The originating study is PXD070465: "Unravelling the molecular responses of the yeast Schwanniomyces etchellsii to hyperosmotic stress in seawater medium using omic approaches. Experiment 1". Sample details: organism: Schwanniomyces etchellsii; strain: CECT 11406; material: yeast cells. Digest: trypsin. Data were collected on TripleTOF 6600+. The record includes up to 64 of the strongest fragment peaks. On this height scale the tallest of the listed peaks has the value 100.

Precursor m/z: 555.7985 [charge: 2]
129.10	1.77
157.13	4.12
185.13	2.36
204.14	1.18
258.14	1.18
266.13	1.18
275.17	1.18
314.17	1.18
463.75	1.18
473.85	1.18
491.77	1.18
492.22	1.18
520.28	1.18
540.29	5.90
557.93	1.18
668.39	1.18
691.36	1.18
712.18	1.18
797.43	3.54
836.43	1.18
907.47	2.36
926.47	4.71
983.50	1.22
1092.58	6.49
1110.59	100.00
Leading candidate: ALEEKHQAGK (99%)
PTMs: none
Formula: C47H79N15O16
Calculated monoisotopic mass: 1109.5829 Da
Error: -0.4 ppm
Explained intensity: 89%
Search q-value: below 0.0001
Ions assigned:
y1-H2O	129.10
a2	157.13
b2	185.13
y2	204.14
y3-NH3	258.14
y3	275.17
b3	314.17
y9^2+	520.28
y5	540.29
y6	668.39
y7	797.43
b7	836.43
b8	907.47
y8	926.47
p	1110.59